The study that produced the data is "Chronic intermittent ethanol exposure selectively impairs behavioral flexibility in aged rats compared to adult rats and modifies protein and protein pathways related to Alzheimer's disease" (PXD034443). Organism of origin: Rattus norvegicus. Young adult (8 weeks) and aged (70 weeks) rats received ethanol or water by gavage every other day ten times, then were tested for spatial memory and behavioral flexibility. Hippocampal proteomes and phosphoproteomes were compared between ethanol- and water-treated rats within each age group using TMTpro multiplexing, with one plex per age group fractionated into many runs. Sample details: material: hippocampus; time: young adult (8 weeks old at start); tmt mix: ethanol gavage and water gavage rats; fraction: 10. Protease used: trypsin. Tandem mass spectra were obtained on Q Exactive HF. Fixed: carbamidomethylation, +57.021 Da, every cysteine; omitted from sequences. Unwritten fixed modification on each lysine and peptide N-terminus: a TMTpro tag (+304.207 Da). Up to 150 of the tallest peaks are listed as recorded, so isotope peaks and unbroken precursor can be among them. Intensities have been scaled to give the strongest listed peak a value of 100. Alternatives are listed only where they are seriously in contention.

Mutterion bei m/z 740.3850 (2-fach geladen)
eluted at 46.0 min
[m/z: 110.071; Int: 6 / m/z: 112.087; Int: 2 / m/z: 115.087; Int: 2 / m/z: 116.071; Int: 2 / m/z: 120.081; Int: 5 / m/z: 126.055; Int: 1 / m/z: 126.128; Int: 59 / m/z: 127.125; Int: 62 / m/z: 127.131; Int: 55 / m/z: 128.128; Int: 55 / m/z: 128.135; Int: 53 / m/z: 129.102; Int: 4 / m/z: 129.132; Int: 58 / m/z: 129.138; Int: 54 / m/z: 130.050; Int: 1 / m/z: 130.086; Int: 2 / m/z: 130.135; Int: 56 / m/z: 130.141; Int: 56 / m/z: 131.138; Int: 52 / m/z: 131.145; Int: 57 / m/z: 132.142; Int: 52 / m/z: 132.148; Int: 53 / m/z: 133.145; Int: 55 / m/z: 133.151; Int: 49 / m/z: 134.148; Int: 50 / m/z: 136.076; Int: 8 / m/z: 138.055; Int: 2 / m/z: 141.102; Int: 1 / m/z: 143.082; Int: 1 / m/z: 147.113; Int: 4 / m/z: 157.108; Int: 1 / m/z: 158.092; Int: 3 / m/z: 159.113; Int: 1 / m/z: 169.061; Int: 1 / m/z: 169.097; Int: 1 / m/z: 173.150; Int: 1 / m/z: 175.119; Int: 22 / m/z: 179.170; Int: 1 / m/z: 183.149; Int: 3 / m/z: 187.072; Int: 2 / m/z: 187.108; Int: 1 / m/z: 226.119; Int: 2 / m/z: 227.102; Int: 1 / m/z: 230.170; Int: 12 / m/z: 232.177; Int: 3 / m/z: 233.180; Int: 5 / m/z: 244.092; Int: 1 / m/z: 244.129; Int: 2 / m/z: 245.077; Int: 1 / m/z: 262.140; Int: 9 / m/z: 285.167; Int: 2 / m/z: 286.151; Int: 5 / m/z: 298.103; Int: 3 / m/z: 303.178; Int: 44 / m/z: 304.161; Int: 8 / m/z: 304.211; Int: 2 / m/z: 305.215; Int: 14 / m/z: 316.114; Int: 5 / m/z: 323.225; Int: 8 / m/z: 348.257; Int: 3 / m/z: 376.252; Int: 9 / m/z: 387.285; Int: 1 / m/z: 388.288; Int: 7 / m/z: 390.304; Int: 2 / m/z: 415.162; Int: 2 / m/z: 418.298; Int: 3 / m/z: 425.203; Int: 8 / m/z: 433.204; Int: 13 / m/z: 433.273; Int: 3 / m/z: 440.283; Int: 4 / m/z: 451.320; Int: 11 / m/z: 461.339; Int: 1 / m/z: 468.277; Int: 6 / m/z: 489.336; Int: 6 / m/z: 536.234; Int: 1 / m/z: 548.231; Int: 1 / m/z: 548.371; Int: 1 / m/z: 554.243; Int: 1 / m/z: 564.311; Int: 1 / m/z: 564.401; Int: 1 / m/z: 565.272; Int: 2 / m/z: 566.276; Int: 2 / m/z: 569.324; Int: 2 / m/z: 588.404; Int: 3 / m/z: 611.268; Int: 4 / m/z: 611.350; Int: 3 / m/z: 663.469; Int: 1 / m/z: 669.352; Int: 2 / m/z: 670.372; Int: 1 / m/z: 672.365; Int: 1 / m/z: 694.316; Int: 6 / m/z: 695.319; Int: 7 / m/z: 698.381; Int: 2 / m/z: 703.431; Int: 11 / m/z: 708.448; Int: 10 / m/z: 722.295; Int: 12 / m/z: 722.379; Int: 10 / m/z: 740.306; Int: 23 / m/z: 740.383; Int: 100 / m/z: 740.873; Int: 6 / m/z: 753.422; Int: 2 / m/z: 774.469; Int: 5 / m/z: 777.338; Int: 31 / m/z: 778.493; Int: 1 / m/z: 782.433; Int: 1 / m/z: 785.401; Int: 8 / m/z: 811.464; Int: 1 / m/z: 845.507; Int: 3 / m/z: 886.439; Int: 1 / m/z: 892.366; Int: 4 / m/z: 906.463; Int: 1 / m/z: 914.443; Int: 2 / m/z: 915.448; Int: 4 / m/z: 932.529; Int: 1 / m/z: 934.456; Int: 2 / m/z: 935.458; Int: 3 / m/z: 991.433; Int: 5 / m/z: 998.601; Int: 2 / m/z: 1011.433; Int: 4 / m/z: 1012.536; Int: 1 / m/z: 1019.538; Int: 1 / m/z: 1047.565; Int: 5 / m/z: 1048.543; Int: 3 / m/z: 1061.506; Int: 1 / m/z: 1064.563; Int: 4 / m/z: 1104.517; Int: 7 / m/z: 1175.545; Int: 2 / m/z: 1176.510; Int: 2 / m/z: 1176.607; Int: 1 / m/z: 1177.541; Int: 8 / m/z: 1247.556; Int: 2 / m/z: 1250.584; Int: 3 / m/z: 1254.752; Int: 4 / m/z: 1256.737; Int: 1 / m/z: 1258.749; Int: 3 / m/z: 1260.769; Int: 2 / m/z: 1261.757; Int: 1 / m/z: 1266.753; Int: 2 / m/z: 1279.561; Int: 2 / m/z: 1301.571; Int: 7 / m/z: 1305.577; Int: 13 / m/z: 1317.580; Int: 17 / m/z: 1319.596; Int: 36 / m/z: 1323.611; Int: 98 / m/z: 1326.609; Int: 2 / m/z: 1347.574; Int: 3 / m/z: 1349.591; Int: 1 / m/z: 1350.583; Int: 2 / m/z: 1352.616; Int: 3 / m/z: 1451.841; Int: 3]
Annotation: y1 +R = 175.119, y2 +E = 304.161, y3 +E = 433.204, y4 +D = 548.231, y7 +AAS = 777.338, y8 +D = 892.366, y9 +V = 991.433, y10 +I = 1104.517, b1 +A = 376.252, b2 +I = 489.336, b3 +V = 588.404, b4 +D = 703.431, b5 +A = 774.469, b6 +A = 845.507, b7 +S = 932.529, b8 +D = 1047.565, b9 +E = 1176.607, y1-H2O = 157.108, y1-NH3 = 158.092, y2-H2O = 286.151, a1 = 348.257, a2 = 461.339, parent 2+ = 740.383, immonium R-NH3 = 112.087, intact tag = 305.215, reporter = 126.128, reporter = 127.125, reporter = 127.131, reporter = 128.128, reporter = 128.135, reporter = 129.132, reporter = 129.138, reporter = 130.135, reporter = 130.141, reporter = 131.138, reporter = 131.145, reporter = 132.142, reporter = 132.148, reporter = 133.145, reporter = 133.151, reporter = 134.148
Ranking:
  AIVDAASDEER, 0.99
Bond coverage: 10 of 10 | Precursor neutral mass: 1478.755 Da | Order taken from the database: none
Looks chimeric with: YTTDEFDQR, 2+, precursor 739.86. Ions: y2 = 303.178, y4 = 565.272, b2 = 569.324, b3 = 670.372, y5 = 694.316, b4 = 785.401, b5 = 914.443, y8 = 1011.433, b6 = 1061.506